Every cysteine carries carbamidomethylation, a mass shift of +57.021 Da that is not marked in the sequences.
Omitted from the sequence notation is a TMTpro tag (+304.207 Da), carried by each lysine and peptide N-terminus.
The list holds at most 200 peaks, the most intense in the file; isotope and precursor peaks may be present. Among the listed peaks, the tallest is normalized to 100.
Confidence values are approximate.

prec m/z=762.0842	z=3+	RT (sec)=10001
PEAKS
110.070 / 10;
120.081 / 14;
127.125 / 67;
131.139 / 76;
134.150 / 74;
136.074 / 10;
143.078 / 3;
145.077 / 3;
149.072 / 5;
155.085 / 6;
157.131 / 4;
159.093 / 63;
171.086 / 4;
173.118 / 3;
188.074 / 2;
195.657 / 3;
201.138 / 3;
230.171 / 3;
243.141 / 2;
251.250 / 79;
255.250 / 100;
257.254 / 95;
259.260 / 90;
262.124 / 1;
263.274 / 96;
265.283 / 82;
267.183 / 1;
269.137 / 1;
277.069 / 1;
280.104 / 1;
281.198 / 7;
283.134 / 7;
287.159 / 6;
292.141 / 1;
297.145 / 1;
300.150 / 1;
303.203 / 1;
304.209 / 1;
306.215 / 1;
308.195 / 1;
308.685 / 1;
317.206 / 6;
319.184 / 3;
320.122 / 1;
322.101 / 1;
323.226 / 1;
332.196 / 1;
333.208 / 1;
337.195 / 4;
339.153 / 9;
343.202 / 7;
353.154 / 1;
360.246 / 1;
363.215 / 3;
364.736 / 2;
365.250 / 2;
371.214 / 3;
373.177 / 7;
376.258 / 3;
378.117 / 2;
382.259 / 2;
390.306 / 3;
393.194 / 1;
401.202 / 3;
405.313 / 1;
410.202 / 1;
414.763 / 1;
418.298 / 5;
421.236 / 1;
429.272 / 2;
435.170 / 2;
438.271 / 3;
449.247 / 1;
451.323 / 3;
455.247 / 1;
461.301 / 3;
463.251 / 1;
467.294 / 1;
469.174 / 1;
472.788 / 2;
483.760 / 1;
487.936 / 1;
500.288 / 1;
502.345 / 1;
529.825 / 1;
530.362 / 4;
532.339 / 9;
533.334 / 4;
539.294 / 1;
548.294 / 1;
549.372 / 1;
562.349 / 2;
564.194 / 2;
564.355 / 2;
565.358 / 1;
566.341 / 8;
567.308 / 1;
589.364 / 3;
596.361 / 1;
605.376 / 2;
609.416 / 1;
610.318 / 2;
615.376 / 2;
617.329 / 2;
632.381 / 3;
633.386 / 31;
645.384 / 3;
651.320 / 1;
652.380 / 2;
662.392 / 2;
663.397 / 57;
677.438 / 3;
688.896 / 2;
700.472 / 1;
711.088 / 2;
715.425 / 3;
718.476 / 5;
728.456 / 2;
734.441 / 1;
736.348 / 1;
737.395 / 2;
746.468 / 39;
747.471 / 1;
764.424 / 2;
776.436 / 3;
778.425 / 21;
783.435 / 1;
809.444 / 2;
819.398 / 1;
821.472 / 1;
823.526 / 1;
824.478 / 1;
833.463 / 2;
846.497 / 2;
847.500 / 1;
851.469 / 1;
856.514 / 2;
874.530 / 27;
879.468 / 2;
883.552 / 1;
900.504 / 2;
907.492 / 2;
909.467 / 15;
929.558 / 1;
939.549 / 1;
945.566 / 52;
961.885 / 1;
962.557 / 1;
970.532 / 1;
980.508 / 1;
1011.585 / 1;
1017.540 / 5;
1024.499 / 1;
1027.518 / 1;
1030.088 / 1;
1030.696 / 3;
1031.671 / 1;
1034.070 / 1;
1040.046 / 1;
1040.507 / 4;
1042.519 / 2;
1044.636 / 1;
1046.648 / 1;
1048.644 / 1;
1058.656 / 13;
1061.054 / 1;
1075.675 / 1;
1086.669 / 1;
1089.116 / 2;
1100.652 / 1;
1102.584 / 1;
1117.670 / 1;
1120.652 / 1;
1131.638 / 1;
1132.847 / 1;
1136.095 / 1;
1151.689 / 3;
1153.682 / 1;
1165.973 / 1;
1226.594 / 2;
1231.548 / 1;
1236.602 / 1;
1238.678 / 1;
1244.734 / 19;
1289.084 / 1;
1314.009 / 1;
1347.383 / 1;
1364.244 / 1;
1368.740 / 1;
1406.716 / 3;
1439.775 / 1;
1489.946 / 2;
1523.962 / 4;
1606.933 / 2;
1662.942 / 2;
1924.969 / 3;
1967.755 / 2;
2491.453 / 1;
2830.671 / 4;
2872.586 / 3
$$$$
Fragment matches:
reporter ion: 127.125
reporter ion: 131.139
reporter ion: 134.150
immonium W: 159.093
internal MMD: 378.117
a(1)+: 390.306
b(1)+: 418.298
b(2)+: 532.339
internal WMMD: 564.194
y(2)+: 566.341
b(3)-H2O+: 615.376
b(3)+: 633.386
y(3)-H2O+: 645.384
y(3)+: 663.397
a(4)+: 718.476
b(4)-H2O+: 728.456
b(4)+: 746.468
b(4)+ iso1: 747.471
y(4)+: 778.425
b(5)-H2O+: 856.514
b(5)+: 874.530
y(5)+: 909.467
b(6)+: 945.566
y(6)+: 1040.507
b(7)+: 1058.656
y(7)+: 1226.594
b(8)+: 1244.734
Suggested sequence: INTLQAIWMMDPKD - 99%
Monoisotopic mass: 2283.2252 Da
Error: +2.4 ppm
Intensity explained: 41%
Cleavages seen: 12 of 13
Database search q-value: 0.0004
Taxon: Cricetulus griseus
Observed mass: 2283.231 Da
Specificity: one end was not made by the enzyme
Residues whose order the peaks leave open: K13-D14

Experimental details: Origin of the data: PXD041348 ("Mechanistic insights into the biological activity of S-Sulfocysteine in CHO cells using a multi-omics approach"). The biological source of the sample is Cricetulus griseus. Sample details: run type: fraction series; strain: CHO-K1 GS; material: cells; extract: tryptic peptides, high pH reversed-phase fraction; fraction: fraction 4. Peptides were produced with trypsin as the protease. Acquired on timsTOF Pro.